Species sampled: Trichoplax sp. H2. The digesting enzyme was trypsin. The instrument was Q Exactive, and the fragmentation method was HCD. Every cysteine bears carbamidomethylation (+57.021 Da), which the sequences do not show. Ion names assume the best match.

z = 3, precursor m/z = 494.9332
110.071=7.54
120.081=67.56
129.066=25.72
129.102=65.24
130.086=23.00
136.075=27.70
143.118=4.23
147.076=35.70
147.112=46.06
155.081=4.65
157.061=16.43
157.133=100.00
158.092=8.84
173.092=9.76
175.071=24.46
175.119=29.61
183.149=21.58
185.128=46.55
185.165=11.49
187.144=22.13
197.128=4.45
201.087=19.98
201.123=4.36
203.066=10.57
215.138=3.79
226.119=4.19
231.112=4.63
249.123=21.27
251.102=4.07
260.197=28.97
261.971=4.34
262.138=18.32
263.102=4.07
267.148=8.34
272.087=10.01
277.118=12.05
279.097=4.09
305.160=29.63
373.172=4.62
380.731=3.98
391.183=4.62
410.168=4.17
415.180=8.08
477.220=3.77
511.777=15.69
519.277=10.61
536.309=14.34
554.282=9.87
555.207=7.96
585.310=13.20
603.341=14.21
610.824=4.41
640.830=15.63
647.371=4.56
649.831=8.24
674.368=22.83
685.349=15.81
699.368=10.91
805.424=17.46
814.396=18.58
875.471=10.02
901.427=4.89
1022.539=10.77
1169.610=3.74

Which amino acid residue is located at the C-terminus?
K, lysine.

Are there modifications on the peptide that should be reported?
No modifications to list.

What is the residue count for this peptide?
Peptide length = 12 residues.

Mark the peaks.
120.08 = Imm-F; 129.10 = y1-18; 130.09 = y1-17; 147.11 = y1; 157.13 = a2; 185.13 = b2; 262.14 = y2; 373.17 = y3-18; 380.73 = y6(2+); 391.18 = y3; 410.17 = FFD internal; 511.78 = y8(2+); 519.28 = y4; 585.31 = y9(2+); 640.83 = y10-18(2+); 647.37 = y5; 649.83 = y10(2+); 685.35 = y11(2+); 875.47 = y7; 1022.54 = y8; 1169.61 = y9

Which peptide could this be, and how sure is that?
LAEFFDIKKEDK (near certain, 99%)

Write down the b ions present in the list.
b2.

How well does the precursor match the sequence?
From the calculated m/z, 494.9328, an error of +0.8 ppm follows.

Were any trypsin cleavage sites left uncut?
Uncut after K8 and K9; total 2.

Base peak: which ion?
The peak at m/z 157.133 belongs to a2, i.e. the first 2 residues (LA), charge 1+, minus CO.